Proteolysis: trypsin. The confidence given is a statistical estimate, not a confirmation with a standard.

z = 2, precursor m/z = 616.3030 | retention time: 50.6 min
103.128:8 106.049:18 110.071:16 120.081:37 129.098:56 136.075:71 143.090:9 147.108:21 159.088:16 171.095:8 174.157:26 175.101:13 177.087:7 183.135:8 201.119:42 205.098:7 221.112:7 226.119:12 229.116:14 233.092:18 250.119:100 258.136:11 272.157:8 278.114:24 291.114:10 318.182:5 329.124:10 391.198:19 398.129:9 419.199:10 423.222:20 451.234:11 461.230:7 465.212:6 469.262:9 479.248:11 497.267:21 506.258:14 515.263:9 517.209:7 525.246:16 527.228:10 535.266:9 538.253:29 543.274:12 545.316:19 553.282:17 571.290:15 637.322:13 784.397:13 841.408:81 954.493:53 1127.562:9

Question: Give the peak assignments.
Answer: 120.08 [Imm-F], 136.08 [Imm-Y], 205.10 [GF internal], 250.12 [a2+], 278.11 [b2+], 318.18 [LGF internal], 391.20 [b3+], 423.22 [y3+], 538.25 [y4+], 637.32 [y5+], 784.40 [y6+], 841.41 [y7+], 954.49 [y8+]

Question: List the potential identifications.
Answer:
1. NYLGFVDFEK | 99%

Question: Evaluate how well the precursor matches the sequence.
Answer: By calculation the m/z is 616.3033, which means an error of -0.5 ppm.

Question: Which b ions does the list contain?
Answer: b2 and b3.

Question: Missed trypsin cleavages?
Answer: No, none.

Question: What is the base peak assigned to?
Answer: The ion observed at m/z 250.119 is a2+. It represents the first 2 residues (NY), charge 1+, minus CO.